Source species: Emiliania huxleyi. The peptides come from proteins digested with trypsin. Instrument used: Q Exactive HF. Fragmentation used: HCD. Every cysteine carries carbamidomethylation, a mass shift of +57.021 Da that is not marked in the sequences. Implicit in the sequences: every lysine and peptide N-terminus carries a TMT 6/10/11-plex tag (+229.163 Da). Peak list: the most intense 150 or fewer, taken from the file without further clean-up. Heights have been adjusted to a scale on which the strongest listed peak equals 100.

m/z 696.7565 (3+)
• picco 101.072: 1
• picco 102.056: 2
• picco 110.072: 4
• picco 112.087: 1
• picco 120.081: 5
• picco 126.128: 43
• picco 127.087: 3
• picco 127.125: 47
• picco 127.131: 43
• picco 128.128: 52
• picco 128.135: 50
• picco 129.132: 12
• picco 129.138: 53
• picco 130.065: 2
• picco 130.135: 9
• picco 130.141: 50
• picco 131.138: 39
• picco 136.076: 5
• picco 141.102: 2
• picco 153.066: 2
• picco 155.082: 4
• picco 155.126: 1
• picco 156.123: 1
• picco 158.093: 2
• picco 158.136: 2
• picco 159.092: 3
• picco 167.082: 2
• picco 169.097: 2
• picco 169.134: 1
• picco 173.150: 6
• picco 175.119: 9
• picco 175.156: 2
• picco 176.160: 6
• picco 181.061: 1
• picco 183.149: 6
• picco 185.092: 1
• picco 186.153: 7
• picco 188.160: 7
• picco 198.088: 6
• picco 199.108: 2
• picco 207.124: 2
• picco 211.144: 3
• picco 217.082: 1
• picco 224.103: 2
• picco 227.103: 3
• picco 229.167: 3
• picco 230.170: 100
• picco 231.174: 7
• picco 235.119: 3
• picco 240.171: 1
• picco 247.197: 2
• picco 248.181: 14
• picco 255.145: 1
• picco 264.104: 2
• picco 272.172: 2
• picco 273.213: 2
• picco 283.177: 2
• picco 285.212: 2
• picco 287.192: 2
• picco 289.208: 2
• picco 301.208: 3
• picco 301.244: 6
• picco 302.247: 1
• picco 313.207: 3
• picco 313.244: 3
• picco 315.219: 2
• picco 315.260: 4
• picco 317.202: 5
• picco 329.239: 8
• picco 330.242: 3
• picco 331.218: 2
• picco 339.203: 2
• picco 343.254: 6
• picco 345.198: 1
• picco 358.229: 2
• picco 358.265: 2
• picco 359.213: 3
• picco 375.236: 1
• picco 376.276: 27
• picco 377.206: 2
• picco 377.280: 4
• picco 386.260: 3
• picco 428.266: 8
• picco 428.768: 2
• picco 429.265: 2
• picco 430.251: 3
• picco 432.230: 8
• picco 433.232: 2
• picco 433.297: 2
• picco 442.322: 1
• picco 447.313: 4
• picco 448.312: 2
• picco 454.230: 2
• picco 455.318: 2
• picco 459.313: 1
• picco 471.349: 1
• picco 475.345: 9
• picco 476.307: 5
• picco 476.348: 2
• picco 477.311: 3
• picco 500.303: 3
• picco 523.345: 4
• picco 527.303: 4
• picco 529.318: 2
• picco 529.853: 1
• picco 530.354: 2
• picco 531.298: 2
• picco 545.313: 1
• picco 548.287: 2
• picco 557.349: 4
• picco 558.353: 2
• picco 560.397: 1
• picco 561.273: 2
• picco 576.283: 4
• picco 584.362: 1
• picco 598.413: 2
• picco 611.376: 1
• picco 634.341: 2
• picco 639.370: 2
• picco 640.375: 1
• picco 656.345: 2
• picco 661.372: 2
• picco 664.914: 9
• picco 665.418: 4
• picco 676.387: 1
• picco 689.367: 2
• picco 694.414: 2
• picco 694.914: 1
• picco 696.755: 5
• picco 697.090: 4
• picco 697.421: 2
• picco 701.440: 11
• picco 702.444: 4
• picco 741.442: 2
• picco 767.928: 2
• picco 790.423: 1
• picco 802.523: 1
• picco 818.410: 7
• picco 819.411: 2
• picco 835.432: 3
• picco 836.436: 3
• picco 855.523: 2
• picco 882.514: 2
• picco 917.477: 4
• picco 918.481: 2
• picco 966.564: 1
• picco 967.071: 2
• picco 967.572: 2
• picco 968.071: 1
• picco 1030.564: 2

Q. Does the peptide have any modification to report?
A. Negative.

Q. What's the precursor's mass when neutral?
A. 2087.248 Da, found by subtracting 1.00728 from the m/z and multiplying the difference by 3.

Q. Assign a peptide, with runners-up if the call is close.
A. SDGSIEVLKPEVK (almost certain, 99%)

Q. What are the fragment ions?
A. 102.056 [immonium E] | 126.128 [reporter ion] | 127.125 [reporter ion] | 127.131 [reporter ion] | 128.128 [reporter ion] | 128.135 [reporter ion] | 129.132 [reporter ion] | 129.138 [reporter ion] | 130.135 [reporter ion] | 130.141 [reporter ion] | 131.138 [reporter ion] | 230.170 [intact tag] | 231.174 [intact tag isotope] | 289.208 [a1+] | 317.202 [b1+] | 358.265 [y1-H2O+] | 376.276 [y1+] | 377.280 [y1+ isotope] | 432.230 [b2+] | 433.232 [b2+ isotope] | 475.345 [y2+] | 476.348 [y2+ isotope] | 529.853 [y5++] | 530.354 [y5++ isotope] | 548.287 [a4+] | 576.283 [b4+] | 661.372 [a5+] | 689.367 [b5+] | 694.414 [b9++] | 694.914 [b9++ isotope] | 696.755 [prec+++] | 697.090 [prec+++ isotope] | 697.421 [prec+++ 2nd isotope] | 701.440 [y4+] | 702.444 [y4+ isotope] | 818.410 [b6+] | 819.411 [b6+ isotope] | 917.477 [b7+] | 918.481 [b7+ isotope] | 1030.564 [b8+]

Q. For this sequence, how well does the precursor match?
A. Error in ppm: +1.4 (calculated m/z 696.7555).

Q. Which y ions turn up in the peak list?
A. y1, y2, y4 and y5.

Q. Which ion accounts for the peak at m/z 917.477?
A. m/z 917.477: b7+, the first 7 residues (SDGSIEV), charge 1+.